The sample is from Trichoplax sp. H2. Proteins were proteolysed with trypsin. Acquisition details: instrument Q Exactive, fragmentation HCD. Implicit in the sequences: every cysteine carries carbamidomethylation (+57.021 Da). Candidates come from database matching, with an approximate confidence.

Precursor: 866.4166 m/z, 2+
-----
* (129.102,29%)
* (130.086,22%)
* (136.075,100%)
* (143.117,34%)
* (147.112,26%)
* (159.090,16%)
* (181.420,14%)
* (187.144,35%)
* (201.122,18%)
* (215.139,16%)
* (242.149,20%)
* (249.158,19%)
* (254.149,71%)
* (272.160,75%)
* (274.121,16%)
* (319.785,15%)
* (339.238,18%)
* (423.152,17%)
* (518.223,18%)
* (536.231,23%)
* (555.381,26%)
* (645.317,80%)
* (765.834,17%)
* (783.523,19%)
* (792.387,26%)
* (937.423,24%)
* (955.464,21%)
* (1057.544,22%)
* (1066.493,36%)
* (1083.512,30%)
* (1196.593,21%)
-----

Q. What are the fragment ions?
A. 129.102 y1-18, 130.086 y1-17, 136.075 immonium Y, 147.112 y1, 242.149 internal-IQ, 423.152 b4, 518.223 b5-18, 536.231 b5, 645.317 y6, 792.387 y7, 937.423 y8-18, 955.464 y8, 1066.493 y9-17, 1083.512 y9, 1196.593 y10

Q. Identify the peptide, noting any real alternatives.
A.
1. DGSYLIQYFPNETGK | 0.99

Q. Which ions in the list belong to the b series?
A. b4 and b5.